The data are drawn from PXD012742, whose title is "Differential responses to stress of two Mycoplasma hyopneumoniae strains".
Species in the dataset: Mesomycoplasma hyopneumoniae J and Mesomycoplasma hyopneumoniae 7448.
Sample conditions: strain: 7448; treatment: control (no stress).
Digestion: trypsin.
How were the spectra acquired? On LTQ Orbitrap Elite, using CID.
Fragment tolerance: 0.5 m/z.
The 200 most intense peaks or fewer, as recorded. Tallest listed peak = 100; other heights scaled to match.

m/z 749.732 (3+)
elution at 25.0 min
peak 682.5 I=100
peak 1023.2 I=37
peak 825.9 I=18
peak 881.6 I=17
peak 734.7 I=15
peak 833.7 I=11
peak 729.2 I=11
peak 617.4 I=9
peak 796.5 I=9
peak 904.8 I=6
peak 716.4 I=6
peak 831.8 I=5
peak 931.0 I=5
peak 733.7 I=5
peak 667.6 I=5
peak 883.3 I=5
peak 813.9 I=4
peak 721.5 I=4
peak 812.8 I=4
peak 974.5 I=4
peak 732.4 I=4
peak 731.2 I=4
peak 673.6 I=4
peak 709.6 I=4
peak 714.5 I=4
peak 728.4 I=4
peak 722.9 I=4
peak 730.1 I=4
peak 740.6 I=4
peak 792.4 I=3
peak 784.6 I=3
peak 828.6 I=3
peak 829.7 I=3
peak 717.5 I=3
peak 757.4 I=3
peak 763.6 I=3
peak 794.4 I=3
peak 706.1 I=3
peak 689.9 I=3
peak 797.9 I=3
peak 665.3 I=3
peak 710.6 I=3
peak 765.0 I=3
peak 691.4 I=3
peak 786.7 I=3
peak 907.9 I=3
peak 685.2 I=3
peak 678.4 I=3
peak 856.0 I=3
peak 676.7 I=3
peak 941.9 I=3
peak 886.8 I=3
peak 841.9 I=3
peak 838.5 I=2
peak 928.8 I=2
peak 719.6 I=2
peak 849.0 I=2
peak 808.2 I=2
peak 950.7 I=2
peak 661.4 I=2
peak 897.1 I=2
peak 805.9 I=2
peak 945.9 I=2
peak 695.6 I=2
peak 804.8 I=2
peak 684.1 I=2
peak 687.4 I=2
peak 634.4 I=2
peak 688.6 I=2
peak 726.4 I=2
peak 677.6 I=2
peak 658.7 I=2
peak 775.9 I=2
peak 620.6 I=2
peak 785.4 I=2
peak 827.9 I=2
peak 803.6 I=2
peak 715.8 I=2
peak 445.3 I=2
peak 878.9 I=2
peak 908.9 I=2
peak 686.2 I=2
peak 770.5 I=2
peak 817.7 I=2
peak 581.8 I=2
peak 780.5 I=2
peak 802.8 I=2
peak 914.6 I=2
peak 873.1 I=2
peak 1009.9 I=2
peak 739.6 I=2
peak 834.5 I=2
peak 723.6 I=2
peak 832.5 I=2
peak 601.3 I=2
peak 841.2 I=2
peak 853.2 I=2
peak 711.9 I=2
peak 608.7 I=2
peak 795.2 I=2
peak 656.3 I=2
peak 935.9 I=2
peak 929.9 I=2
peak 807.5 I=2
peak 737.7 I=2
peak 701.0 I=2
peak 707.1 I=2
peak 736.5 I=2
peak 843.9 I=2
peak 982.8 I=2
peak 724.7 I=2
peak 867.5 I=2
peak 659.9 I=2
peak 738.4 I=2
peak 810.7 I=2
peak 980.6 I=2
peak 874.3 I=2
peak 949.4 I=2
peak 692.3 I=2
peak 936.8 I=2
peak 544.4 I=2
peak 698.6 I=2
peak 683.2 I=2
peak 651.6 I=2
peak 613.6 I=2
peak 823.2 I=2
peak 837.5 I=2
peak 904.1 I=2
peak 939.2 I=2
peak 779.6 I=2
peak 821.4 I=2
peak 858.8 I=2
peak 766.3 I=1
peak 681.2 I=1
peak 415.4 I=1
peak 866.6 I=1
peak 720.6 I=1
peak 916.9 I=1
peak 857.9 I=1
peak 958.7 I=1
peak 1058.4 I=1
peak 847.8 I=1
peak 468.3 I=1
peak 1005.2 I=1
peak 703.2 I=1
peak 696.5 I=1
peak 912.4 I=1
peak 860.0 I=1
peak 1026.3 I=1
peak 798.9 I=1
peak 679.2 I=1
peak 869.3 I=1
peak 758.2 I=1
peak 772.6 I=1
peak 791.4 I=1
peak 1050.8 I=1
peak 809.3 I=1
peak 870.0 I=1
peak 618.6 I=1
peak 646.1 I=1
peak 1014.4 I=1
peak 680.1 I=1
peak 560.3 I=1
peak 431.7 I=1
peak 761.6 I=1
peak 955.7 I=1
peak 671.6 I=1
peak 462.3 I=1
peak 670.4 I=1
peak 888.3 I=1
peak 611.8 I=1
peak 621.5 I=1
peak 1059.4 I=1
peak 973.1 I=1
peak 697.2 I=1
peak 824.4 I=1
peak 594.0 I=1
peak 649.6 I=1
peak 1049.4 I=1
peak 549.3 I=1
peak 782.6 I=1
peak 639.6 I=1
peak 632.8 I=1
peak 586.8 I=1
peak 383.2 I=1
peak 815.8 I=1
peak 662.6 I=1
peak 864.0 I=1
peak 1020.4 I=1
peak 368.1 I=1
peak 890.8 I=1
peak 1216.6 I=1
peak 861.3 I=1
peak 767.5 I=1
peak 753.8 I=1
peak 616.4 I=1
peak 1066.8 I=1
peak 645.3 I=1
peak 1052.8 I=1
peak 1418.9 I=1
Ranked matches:
* TTPSVVAFKN(deam)NEEIVGDAAKR	0.80
* TTPSVVAFKNN(deam)EEIVGDAAKR	0.15
Too few site-determining ions to place the modification firmly.
Species: Mesomycoplasma hyopneumoniae; Measured neutral mass: 2246.174 Da
Ion assignments, taking the likeliest candidate: 445.3 (y4), 617.4 (y6), 618.6 (y6 13C), 682.5 (y19 3+), 716.4 (y7), 717.5 (y7 13C), 722.9 (y13 2+), 796.5 (y14 2+), 881.6 (y16 2+), 931.0 (y17 2+), 974.5 (y18 2+), 1023.2 (y19 2+)